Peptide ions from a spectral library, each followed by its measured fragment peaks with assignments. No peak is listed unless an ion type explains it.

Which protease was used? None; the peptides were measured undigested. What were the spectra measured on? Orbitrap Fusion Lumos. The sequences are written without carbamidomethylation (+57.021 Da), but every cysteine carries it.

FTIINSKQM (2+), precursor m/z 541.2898
mz: 120.080; relInt: 853; label: F immonium
mz: 150.058; relInt: 129; label: y1
mz: 187.144; relInt: 208; label: internal TI-CO
mz: 199.180; relInt: 214; label: internal II-CO
mz: 215.138; relInt: 87; label: internal TI
mz: 221.128; relInt: 782; label: a2
mz: 227.175; relInt: 99; label: internal II
mz: 231.112; relInt: 461; label: b2-H2O
mz: 249.122; relInt: 618; label: b2
mz: 260.105; relInt: 147; label: y2-H2O
mz: 261.089; relInt: 103; label: y2-NH3
mz: 278.116; relInt: 148; label: y2
mz: 312.165; relInt: 67; label: internal NSK-H2O
mz: 330.176; relInt: 252; label: internal NSK
mz: 341.217; relInt: 61; label: internal IIN
mz: 344.195; relInt: 635; label: b3-H2O
mz: 362.206; relInt: 108; label: b3
mz: 406.210; relInt: 178; label: y3
mz: 428.249; relInt: 67; label: internal IINS
mz: 443.259; relInt: 96; label: internal INSK
mz: 458.234; relInt: 239; label: internal NSKQ
mz: 493.242; relInt: 268; label: y4
mz: 571.317; relInt: 298; label: b5-H2O
mz: 590.258; relInt: 187; label: y5-NH3
mz: 607.285; relInt: 847; label: y5
mz: 702.361; relInt: 57; label: y6-H2O
mz: 703.343; relInt: 239; label: y6-NH3
mz: 720.369; relInt: 999; label: y6
mz: 804.458; relInt: 55; label: b7
mz: 816.426; relInt: 172; label: y7-NH3
mz: 833.453; relInt: 767; label: y7
mz: 917.470; relInt: 66; label: y8-NH3
mz: 932.520; relInt: 95; label: b8
mz: 934.502; relInt: 334; label: y8
Confidence in the match: 99%

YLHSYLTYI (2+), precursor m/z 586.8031
mz: 110.071; relInt: 78; label: H immonium
mz: 132.102; relInt: 279; label: y1
mz: 136.075; relInt: 999; label: Y immonium
mz: 225.097; relInt: 49; label: internal HS
mz: 237.122; relInt: 106; label: internal TY-CO
mz: 249.158; relInt: 50; label: a2
mz: 265.117; relInt: 65; label: internal TY
mz: 295.164; relInt: 333; label: y2
mz: 388.161; relInt: 40; label: internal HSY
mz: 414.212; relInt: 195; label: b3
mz: 430.718; relInt: 29; label: b7-H2O^2
mz: 473.251; relInt: 40; label: a4
mz: 483.230; relInt: 34; label: b4-H2O
mz: 501.244; relInt: 101; label: b4
mz: 636.312; relInt: 51; label: a5
mz: 646.296; relInt: 143; label: b5-H2O
mz: 664.309; relInt: 122; label: b5
mz: 749.395; relInt: 49; label: a6
mz: 777.390; relInt: 303; label: b6
mz: 850.445; relInt: 55; label: a7
mz: 860.427; relInt: 752; label: b7-H2O
mz: 878.440; relInt: 406; label: b7
mz: 1013.503; relInt: 45; label: a8
mz: 1023.491; relInt: 192; label: b8-H2O
mz: 1041.506; relInt: 63; label: b8
Confidence in the match: 99%

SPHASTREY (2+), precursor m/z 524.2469
mz: 110.071; relInt: 75; label: H immonium
mz: 157.096; relInt: 35; label: a2
mz: 181.108; relInt: 20; label: internal HA-CO
mz: 185.091; relInt: 19; label: b2
mz: 209.103; relInt: 54; label: internal HA
mz: 235.118; relInt: 16; label: internal PH
mz: 304.139; relInt: 43; label: b3-H2O
mz: 322.149; relInt: 25; label: b3
mz: 568.269; relInt: 13; label: y4
mz: 655.302; relInt: 178; label: y5
mz: 726.339; relInt: 340; label: y6
mz: 845.386; relInt: 38; label: y7-H2O
mz: 863.397; relInt: 999; label: y7
mz: 866.407; relInt: 14; label: b8
mz: 960.449; relInt: 109; label: y8
mz: 1047.480; relInt: 125; label: p
Confidence in the match: 99%

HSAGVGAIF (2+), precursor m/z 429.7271
mz: 110.071; relInt: 94; label: H immonium
mz: 120.080; relInt: 504; label: F immonium
mz: 166.086; relInt: 514; label: y1
mz: 207.087; relInt: 13; label: b2-H2O
mz: 225.097; relInt: 123; label: b2
mz: 255.126; relInt: 34; label: b6^2
mz: 279.169; relInt: 62; label: y2
mz: 296.134; relInt: 41; label: b3
mz: 353.155; relInt: 85; label: b4
mz: 424.228; relInt: 74; label: a5
mz: 434.213; relInt: 21; label: b5-H2O
mz: 452.223; relInt: 109; label: b5
mz: 481.250; relInt: 44; label: a6
mz: 491.234; relInt: 123; label: b6-H2O
mz: 509.245; relInt: 499; label: b6
mz: 552.287; relInt: 357; label: a7
mz: 562.271; relInt: 311; label: b7-H2O
mz: 580.282; relInt: 999; label: b7
mz: 665.371; relInt: 138; label: a8
mz: 675.354; relInt: 40; label: b8-H2O
mz: 693.364; relInt: 175; label: b8
Confidence in the match: 99%